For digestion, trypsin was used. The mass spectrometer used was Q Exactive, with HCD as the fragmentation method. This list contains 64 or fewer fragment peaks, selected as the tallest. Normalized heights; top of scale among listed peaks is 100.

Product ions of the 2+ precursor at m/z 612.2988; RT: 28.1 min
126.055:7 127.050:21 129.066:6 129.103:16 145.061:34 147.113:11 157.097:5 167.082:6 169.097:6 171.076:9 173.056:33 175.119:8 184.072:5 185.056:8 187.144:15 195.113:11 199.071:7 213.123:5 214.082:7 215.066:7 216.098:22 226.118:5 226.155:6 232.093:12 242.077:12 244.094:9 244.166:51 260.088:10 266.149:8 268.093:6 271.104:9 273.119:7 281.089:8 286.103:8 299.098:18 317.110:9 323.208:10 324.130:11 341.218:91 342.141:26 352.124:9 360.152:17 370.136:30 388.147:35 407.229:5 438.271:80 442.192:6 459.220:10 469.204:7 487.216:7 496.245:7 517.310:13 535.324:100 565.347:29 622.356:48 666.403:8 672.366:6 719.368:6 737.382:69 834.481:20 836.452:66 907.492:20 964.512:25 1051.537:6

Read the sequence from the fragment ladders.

The neutral mass of the precursor (m/z 612.2988, 2+) is 1222.583 Da.

y series, C-terminal end first, starting from the mass of water plus a proton (19.018):
y1 147.113: +128.095 = K
y2 244.166: +97.053 = P
y3 341.218: +97.052 = P
y4 438.271: +97.053 = P
y5 535.324: +97.053 = P
y6 622.356: +87.032 = S
y7 737.382: +115.026 = D
y8 836.452: +99.070 = V
y9 907.492: +71.040 = A
y10 964.512: +57.020 = G
y11 1051.537: +87.025 = S
Delta mass, final y ion to intact peptide (MH+): 172.05 = possibly D + G

b series, read from the N-terminus, beginning at a proton (1.007):
b2 173.056: +172.049 = possibly D + G
b3 260.088: +87.032 = S
b4 317.110: +57.022 = G
b5 388.147: +71.037 = A
b6 487.216: +99.069 = V

The steps fix <172.049>SGAVDSPPPPK, where a mass stands for residues that they leave open.

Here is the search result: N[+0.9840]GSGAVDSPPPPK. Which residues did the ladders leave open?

The gap of 172.049 is N[+0.9840]G, calculated 172.048.
The whole peptide comes to 1222.583 Da, against 1222.583 measured.

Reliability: 99%
Ions assigned: 147.113 -> y(1), 244.166 -> y(2), 341.218 -> y(3), 438.271 -> y(4), 535.324 -> y(5), 622.356 -> y(6), 737.382 -> y(7), 836.452 -> y(8), 907.492 -> y(9), 964.512 -> y(10), 1051.537 -> y(11), 173.056 -> b(2), 260.088 -> b(3), 317.110 -> b(4), 388.147 -> b(5), 487.216 -> b(6), 129.103 -> y(1)-H2O, 226.155 -> y(2)-H2O, 323.208 -> y(3)-H2O, 719.368 -> y(7)-H2O, 242.077 -> b(3)-H2O, 299.098 -> b(4)-H2O, 370.136 -> b(5)-H2O, 469.204 -> b(6)-H2O, 145.061 -> a(2), 232.093 -> a(3), 360.152 -> a(5), 459.220 -> a(6), 129.066 -> internal-GA, 195.113 -> internal-PP, 216.098 -> internal-SGA, 273.119 -> internal-GSGA